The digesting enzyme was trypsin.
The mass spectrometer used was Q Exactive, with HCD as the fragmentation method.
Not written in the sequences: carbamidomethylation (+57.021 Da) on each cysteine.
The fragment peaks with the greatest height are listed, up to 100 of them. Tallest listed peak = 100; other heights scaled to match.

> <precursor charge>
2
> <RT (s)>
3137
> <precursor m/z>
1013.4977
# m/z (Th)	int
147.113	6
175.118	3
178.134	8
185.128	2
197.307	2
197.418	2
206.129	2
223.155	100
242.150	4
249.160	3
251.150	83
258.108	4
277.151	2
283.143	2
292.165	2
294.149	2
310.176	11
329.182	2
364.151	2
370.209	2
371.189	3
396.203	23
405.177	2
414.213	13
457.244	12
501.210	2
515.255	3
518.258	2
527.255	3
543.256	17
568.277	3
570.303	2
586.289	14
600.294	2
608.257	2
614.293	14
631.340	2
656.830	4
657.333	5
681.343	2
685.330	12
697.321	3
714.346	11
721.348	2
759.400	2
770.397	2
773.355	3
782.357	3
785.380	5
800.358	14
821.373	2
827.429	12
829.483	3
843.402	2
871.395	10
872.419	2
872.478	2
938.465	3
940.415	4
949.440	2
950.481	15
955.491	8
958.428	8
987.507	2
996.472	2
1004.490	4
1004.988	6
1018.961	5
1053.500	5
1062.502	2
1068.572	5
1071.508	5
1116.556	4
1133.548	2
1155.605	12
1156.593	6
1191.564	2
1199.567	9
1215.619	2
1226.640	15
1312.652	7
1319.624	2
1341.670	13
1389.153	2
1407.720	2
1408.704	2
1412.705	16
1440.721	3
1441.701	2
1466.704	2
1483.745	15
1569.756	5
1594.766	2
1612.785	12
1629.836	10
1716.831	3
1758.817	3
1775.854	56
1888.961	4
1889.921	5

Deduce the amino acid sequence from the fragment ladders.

A neutral mass of 2024.981 Da follows from the precursor at m/z 1013.4977 with charge 2+.

y ladder (C-terminus first), start = water + proton (19.018):
y1 147.113: +128.095 = K
y2 310.176: +163.063 = Y
y3 457.244: +147.068 = F
y4 586.289: +129.045 = E
y5 714.346: +128.057 = Q
y6 827.429: +113.083 = L/I
y7 955.491: +128.062 = Q
y8 1068.572: +113.081 = L/I
y9 1155.605: +87.033 = S
y10 1226.640: +71.035 = A
y11 1341.670: +115.030 = D
y12 1412.705: +71.035 = A
y13 1483.745: +71.040 = A
y14 1612.785: +129.040 = E
y15 1775.854: +163.069 = Y
Remaining mass between the last y ion and MH+: 250.13 = a gap that may be H + L/I (this step gives no order)

b ladder, read from the N-terminal end, beginning with a proton (1.007):
b2 251.150: +250.143 = a gap that may be H + L/I (this step gives no order)
b3 414.213: +163.063 = Y
b4 543.256: +129.043 = E
b5 614.293: +71.037 = A
b6 685.330: +71.037 = A
b7 800.358: +115.028 = D
b8 871.395: +71.037 = A
b9 958.428: +87.033 = S
b10 1071.508: +113.080 = L/I
b11 1199.567: +128.059 = Q
b12 1312.652: +113.085 = L/I
b13 1440.721: +128.069 = Q
b14 1569.756: +129.035 = E
b15 1716.831: +147.075 = F
Gap between the last b ion and the whole peptide (MH+, less water): 291.15 = a gap that may be K + Y (this step gives no order)

From these steps alone: [gap 250.143]YEAADASLQLQEFYK. Leu and Ile weigh the same, so both are written L.

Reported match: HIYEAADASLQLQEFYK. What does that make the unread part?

- HI: calculated 250.143, observed 250.143
Its calculated mass is 2024.984 Da, and the precursor gives 2024.981.

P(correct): 99%
Ion assignments: 147.113: y1 | 310.176: y2 | 457.244: y3 | 586.289: y4 | 714.346: y5 | 827.429: y6 | 955.491: y7 | 1068.572: y8 | 1155.605: y9 | 1226.640: y10 | 1341.670: y11 | 1412.705: y12 | 1483.745: y13 | 1612.785: y14 | 1775.854: y15 | 251.150: b2 | 414.213: b3 | 543.256: b4 | 614.293: b5 | 685.330: b6 | 800.358: b7 | 871.395: b8 | 958.428: b9 | 1071.508: b10 | 1199.567: b11 | 600.294: b11(2+) | 1312.652: b12 | 656.830: b12(2+) | 1440.721: b13 | 1569.756: b14 | 785.380: b14(2+) | 1716.831: b15 | 292.165: y2-H2O | 568.277: y4-H2O | 697.321: y5-NH3 | 938.465: y7-NH3 | 1466.704: y13-NH3 | 1594.766: y14-H2O | 1758.817: y15-NH3 | 396.203: b3-H2O | 940.415: b9-H2O | 1053.500: b10-H2O | 527.255: b10-H2O(2+) | 223.155: a2 | 657.333: a6 | 843.402: a8 | 1004.490: p-H2O(2+) | 1004.988: p-NH3(2+) | 242.150: internal LQ | 258.108: internal QE | 329.182: internal SLQ | 364.151: internal YEA | 370.209: internal QLQ | 405.177: internal QEF | 518.258: internal LQEF